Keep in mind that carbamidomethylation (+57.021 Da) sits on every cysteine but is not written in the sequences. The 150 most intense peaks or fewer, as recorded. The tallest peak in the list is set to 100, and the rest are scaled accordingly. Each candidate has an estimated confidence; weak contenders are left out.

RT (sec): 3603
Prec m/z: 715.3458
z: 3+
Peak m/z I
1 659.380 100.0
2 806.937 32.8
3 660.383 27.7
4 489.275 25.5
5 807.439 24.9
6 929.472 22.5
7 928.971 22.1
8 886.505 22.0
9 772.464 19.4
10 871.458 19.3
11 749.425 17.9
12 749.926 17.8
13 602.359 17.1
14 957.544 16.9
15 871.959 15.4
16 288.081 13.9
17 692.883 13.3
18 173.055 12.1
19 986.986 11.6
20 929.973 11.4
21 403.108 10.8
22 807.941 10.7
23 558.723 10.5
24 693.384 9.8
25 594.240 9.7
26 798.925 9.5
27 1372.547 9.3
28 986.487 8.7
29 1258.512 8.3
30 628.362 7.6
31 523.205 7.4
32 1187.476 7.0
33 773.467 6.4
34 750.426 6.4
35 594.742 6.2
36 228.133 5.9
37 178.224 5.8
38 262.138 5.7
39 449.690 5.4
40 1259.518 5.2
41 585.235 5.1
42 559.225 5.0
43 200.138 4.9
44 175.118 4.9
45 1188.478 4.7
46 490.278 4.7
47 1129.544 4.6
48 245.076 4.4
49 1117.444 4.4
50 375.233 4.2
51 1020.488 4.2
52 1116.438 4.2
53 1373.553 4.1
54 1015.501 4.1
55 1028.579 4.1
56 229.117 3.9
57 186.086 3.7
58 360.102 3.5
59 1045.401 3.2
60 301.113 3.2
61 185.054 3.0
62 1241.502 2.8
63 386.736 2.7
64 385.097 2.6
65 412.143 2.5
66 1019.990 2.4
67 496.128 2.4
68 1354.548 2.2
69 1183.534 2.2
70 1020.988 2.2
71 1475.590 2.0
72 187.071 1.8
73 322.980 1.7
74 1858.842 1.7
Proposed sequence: DGDDEDLERAAANLGINLSR (almost certain, 99%)
PTMs: none
Precursor error: +0.7 ppm
Matched intensity: 91%
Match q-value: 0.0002
Protein: DNA-directed RNA polymerase subunit beta (rpoB, P60281)
Position in protein: 1140-1159
Taxon: Mycolicibacterium smegmatis
Neutral mass: 2143.016 Da
Order not shown by the fragments: D1-G2, L18-S19
Matched peaks:
175.118	y1
375.233	y3
489.275	y4
602.359	y5
659.380	y6
772.464	y7
386.736	y7^2+
886.505	y8
957.544	y9
1028.579	y10
628.362	y12^2+
692.883	y13^2+
749.425	y14^2+
806.937	y15^2+
871.458	y16^2+
928.971	y17^2+
986.487	y18^2+
173.055	b2
288.081	b3
403.108	b4
1045.401	b9
523.205	b9^2+
1116.438	b10
558.723	b10^2+
1187.476	b11
594.240	b11^2+
1258.512	b12
1372.547	b13
385.097	b4-H2O
585.235	b11-H2O^2+
1354.548	b13-H2O
186.086	internal AN
200.138	internal NL-CO
228.133	internal NL
229.117	internal DL
245.076	internal DE
360.102	internal DDE
490.278	y4 iso1
559.225	b10^2+ iso1
594.742	b11^2+ iso1
660.383	y6 iso1
693.384	y13^2+ iso1
749.926	y14^2+ iso1
750.426	y14^2+ iso2
773.467	y7 iso1
807.439	y15^2+ iso1
807.941	y15^2+ iso2
871.959	y16^2+ iso1
929.472	y17^2+ iso1
929.973	y17^2+ iso2
986.986	y18^2+ iso1
1117.444	b10 iso1
1188.478	b11 iso1
1259.518	b12 iso1
1373.553	b13 iso1

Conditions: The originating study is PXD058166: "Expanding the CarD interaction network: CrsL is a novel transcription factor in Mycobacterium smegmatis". Sample: Mycolicibacterium smegmatis. The sample: material: cells; genotype: CarD-FLAG; treatment: anhydrotetracycline induction; dose: 1 ng/mL anhydrotetracycline; time: stationary phase (24 h); medium: Middlebrook 7H9 with 0.2% glycerol and 0.05% Tween 80; extract: anti-FLAG immunoprecipitation eluate. Protease: trypsin. The spectra come from Orbitrap Fusion Lumos, and fragmentation was by HCD.